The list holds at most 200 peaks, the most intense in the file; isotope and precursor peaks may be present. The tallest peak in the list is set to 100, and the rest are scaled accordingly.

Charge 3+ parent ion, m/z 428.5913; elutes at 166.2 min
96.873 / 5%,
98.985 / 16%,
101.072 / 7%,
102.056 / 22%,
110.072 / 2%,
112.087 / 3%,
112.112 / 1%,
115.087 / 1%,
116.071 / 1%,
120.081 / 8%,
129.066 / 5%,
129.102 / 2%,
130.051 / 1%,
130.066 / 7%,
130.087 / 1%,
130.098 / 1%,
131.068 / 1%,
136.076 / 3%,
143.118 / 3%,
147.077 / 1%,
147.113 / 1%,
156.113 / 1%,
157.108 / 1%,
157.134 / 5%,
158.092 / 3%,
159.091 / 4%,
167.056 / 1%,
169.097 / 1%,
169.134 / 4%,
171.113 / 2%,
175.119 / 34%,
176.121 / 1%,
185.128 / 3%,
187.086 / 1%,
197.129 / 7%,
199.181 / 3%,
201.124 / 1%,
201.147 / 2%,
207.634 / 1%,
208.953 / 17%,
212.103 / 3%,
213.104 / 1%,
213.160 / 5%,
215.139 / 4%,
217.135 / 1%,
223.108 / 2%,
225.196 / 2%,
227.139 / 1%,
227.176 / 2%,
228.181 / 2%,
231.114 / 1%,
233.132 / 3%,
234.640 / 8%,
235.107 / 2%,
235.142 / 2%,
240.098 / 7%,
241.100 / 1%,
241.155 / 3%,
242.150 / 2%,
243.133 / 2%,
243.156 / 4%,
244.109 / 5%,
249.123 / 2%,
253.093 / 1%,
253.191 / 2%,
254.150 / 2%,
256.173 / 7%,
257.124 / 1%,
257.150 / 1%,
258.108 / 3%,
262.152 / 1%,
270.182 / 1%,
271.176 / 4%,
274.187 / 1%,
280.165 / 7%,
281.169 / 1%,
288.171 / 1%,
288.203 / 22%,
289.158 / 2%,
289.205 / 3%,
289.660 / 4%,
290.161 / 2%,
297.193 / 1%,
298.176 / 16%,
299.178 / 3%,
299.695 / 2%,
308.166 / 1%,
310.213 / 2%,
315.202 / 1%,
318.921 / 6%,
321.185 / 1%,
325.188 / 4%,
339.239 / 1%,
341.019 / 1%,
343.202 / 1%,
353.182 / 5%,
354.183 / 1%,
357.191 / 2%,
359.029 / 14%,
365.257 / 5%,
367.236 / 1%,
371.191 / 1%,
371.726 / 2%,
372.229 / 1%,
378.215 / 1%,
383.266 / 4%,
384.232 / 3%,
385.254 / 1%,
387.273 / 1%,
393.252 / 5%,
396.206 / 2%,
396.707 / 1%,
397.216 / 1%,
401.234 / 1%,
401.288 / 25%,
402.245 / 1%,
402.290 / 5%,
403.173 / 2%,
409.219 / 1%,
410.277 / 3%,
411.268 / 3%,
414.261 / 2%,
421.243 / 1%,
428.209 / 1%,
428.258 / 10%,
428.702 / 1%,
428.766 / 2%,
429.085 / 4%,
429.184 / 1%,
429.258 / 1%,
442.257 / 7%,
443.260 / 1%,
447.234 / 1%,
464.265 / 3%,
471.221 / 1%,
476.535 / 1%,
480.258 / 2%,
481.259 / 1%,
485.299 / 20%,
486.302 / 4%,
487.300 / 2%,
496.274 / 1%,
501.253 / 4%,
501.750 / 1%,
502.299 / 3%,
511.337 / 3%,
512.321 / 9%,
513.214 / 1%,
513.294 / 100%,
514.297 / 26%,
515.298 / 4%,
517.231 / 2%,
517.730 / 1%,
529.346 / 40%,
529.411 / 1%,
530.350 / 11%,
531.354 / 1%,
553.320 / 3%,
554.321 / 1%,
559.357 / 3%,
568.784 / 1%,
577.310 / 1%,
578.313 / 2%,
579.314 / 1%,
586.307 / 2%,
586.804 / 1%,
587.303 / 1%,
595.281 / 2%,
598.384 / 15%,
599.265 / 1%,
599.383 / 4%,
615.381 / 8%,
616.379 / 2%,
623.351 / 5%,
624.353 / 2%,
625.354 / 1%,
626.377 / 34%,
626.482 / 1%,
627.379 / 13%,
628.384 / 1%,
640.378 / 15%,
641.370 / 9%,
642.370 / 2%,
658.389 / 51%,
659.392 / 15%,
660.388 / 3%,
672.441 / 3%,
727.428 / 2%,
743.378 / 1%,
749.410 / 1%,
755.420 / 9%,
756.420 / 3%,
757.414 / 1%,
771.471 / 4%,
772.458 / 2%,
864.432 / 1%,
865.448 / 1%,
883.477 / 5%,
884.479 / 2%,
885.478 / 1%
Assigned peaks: 175.12 [y1]; 288.20 [y2]; 401.29 [y3]; 201.15 [y3²⁺]; 529.35 [y4]; 658.39 [y5]; 771.47 [y6]; 513.29 [b4]; 257.15 [b4²⁺]; 626.38 [b5]; 755.42 [b6]; 378.22 [b6²⁺]; 883.48 [b7]; 157.11 [y1-H2O]; 158.09 [y1-NH3]; 271.18 [y2-NH3]; 511.34 [y4-H2O]; 512.32 [y4-NH3]; 640.38 [y5-H2O]; 321.19 [y5-NH3²⁺]; 485.30 [a4]; 199.18 [LL-CO internal]; 215.14 [EL-CO internal]; 227.18 [LL internal]; 240.10 [EQ-H2O internal]; 242.15 [QL internal]; 243.13 [EL internal]; 258.11 [EQ internal]; 353.18 [LEQ-H2O internal]; 371.19 [LEQ internal]; 101.07 [Q immonium]; 102.06 [E immonium]; 112.09 [R-NH3 immonium]; 176.12 [y1 13C]; 241.10 [EQ-H2O internal 13C]; 289.21 [y2 13C]; 354.18 [LEQ-H2O internal 13C]; 402.29 [y3 13C]; 486.30 [a4 13C]; 514.30 [b4 13C]; 515.30 [b4 13C2]; 530.35 [y4 13C]; 531.35 [y4 13C2]; 627.38 [b5 13C]; 628.38 [b5 13C2]; 659.39 [y5 13C]; 756.42 [b6 13C]; 884.48 [b7 13C]; 885.48 [b7 13C2]
Call: ARRELEQLLR (confidence 0.90); or ARREIEQLLR (confidence 0.10)
I/L variants: identical fragment masses.
PTMs: none | Chemical formula: C54H98N20O16 | Monoisotopic mass: 1282.7470 Da | Share of listed intensity explained: 57% | Cleavages seen: 6 of 9 | Observed mass: 1282.752 Da

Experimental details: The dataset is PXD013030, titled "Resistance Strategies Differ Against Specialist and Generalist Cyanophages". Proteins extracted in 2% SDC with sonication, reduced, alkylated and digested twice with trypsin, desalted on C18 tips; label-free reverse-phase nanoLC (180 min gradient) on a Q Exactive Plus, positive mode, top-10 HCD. Experimental condition: organism: Synechococcus; treatment: cyanophage infection. The digestion used trypsin. Dissociation method: HCD.